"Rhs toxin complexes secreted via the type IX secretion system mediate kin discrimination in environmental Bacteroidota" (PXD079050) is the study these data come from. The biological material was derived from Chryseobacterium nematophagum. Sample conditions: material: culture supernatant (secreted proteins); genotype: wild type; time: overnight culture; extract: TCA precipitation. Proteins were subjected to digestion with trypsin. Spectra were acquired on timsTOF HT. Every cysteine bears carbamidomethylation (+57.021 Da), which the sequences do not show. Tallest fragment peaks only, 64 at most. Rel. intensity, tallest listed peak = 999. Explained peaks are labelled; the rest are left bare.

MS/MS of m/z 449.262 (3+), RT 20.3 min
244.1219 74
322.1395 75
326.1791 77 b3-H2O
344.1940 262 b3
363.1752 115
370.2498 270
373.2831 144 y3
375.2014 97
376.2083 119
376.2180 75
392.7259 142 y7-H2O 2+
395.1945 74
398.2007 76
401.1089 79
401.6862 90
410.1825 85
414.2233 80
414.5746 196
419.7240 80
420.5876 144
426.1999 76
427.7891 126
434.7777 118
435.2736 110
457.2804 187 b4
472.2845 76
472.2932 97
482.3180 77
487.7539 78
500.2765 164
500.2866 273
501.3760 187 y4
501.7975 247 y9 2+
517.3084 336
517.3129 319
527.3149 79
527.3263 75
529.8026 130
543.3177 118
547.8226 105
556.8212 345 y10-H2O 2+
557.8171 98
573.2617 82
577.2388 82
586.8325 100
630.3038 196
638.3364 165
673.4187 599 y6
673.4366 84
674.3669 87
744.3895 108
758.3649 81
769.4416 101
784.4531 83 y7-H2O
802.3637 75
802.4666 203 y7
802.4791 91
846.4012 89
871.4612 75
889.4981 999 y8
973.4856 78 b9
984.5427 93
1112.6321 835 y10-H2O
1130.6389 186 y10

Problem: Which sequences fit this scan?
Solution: SKQLSEGDKILK 0.99

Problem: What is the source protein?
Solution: Tail-specific protease (D1632_02190, A0A3M7LF46), residues 296 to 307 (other genes whose proteins hold it: 1).

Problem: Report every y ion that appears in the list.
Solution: y3, y4, y6, y7, y8, y9 and y10.

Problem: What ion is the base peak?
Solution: m/z 889.4981 is labelled y8, which refers to the last 8 residues (SEGDKILK), charge 1+.

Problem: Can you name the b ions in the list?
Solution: b3, b4 and b9.